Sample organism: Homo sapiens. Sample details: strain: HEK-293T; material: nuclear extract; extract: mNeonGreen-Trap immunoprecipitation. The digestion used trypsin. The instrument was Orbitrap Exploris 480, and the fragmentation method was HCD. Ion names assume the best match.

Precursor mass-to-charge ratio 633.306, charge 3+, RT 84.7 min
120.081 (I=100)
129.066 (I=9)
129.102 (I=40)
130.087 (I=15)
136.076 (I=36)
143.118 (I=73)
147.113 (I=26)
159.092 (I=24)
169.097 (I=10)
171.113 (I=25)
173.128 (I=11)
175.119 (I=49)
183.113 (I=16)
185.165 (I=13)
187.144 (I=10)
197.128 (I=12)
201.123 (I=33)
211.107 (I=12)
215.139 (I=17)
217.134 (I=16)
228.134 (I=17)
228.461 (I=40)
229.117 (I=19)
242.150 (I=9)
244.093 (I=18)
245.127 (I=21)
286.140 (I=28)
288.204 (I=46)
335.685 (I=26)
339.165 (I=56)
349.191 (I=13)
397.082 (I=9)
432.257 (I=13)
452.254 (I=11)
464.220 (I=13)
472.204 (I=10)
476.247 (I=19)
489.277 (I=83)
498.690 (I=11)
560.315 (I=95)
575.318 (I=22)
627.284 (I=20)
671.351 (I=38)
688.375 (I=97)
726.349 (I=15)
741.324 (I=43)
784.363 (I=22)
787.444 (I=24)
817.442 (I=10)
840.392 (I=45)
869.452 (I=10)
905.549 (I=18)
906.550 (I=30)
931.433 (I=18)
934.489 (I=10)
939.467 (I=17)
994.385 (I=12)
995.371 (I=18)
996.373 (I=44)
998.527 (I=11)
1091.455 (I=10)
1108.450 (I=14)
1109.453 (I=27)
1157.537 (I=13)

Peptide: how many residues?
The peptide is 17 residues long.

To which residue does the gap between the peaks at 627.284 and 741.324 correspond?
The gap amounts to 114.040; the matching residue is asparagine (N) at residue mass 114.043.

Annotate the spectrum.
129.10,y1-H2O
130.09,y1-NH3
136.08,imm Y
143.12,a2
147.11,y1
171.11,b2
201.12,y2-NH3
286.14,b3
349.19,y3
464.22,y4
472.20,int. DIQD
627.28,y5
741.32,y6
840.39,y7
939.47,y8
1157.54,y10

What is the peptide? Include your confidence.
GIDIQDVSMVVNYDMAK - very strong, 99%

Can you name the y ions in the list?
y1, y3, y4, y5, y6, y7, y8 and y10.

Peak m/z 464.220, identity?
The ion y4 gives the peak at m/z 464.220; it corresponds to the last 4 residues (DMAK), charge 1+.